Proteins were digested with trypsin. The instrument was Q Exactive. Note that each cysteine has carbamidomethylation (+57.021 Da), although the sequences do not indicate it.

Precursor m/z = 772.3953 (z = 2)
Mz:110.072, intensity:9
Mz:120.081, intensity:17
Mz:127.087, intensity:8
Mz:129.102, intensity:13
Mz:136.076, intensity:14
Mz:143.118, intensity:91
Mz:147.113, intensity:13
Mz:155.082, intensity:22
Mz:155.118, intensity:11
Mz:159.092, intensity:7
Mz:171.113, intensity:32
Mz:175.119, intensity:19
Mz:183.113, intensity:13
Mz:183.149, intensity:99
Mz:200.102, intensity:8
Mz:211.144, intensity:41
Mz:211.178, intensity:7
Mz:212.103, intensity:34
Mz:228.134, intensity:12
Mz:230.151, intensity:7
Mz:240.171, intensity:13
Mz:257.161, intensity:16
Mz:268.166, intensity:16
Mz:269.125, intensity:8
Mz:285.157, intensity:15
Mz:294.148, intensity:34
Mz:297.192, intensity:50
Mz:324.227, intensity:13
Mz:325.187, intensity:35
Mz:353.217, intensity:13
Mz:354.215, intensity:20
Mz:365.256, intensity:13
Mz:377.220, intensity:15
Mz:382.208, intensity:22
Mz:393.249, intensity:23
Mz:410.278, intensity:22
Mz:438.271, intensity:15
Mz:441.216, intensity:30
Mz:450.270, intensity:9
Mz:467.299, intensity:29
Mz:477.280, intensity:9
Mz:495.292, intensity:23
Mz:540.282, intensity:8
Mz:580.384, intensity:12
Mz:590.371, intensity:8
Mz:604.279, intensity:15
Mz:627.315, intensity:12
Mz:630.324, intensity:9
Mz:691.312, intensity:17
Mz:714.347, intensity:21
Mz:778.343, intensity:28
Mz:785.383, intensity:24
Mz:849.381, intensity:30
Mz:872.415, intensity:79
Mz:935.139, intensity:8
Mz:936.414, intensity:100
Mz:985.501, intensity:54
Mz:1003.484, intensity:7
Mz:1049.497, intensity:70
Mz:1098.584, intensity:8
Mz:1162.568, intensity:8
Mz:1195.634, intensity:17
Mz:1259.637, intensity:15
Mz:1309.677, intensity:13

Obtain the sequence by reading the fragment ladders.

Precursor m/z = 772.3953, charge = 2+, neutral mass = 1542.776 Da.

y ions, from the C-terminus, starting at water plus a proton (19.018):
y1 147.113: +128.095 = K
y2 294.148: +147.035 = M(+15.99)
y3 441.216: +147.068 = F
y4 604.279: +163.063 = Y
y5 691.312: +87.033 = S
y6 778.343: +87.031 = S
y7 849.381: +71.038 = A
y8 936.414: +87.033 = S
y9 1049.497: +113.083 = L/I
y11 1259.637: +210.140 = possibly L/I + P
From the final y ion to the whole peptide (MH+): 284.15 = possibly F + H, or Q + R

b ions, from the N-terminus, starting at a proton (1.007):
b2 171.113: +170.106 = possibly A + V, or G + L/I
b3 228.134: +57.021 = G
b4 285.157: +57.023 = G
b5 382.208: +97.051 = P
b6 495.292: +113.084 = L/I

Sequence with mass gaps: [gap 170.106]GGPLLSASSYFM[Oxidation]K. I and L are not distinguished.

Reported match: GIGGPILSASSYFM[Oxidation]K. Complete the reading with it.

170.106 Da is GI, whose residues add up to 170.106.
Peptide mass: 1542.775 Da (calculated).

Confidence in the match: 0.99
Assigned peaks:
y8: 936.414
PI-CO internal: 183.149
a2: 143.118
y8-CH4SO: 872.415
y9: 1049.497
y9-CH4SO: 985.501
PI internal: 211.144
IGGP internal: 325.187
GGP internal: 212.103
y2: 294.148
b2: 171.113
y7: 849.381
y3: 441.216
a6: 467.299
y6: 778.343
y7-CH4SO: 785.383
b6: 495.292
b5: 382.208
GP internal: 155.082
y6-CH4SO: 714.347
a5: 354.215
y5: 691.312
F immonium: 120.081
y11-CH4SO: 1195.634
GPI internal: 268.166
a4: 257.161
y4: 604.279
b4: 285.157
y3-CH4SO: 377.220
y11: 1259.637
Y immonium: 136.076
y1-H2O: 129.102
y1: 147.113
PIL internal: 324.227
y13-CH4SO: 1309.677
b3: 228.134
y5-CH4SO: 627.315
b6-H2O: 477.280
y11++: 630.324
y4-CH4SO: 540.282
b7-H2O: 590.371
GP-CO internal: 127.087
y10-CH4SO: 1098.584
y2-CH4SO: 230.151